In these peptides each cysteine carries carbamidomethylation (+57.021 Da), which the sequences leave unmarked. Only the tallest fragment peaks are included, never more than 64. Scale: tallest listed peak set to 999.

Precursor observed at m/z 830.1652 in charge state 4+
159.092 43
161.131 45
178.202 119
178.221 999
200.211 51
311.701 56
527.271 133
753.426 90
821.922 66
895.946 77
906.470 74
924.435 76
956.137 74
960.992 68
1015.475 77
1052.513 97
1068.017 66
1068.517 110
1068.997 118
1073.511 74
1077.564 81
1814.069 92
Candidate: AK(gg)YYIQNGIQSFMQNYSSIDVLLHQSR (60%)
Measured neutral mass: 3316.632 Da
Peak labels:
m/z 527.271: y4
m/z 753.426: y6
m/z 895.946: y15(2+)
m/z 1052.513: b8
m/z 821.922: y14-NH3(2+)
m/z 1068.017: y18-H2O(2+)
m/z 1068.517: y18-NH3(2+)

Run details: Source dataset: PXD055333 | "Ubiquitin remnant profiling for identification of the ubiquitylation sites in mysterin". The sample analysed here came from Homo sapiens. Sample details: strain: HEK293T; material: cells; genotype: mysterin RING finger mutant (H4014N) overexpression; extract: K-ε-GG ubiquitin remnant peptide enrichment. Protease used: trypsin. MS2 spectra: HCD, acquired on Orbitrap Fusion Lumos.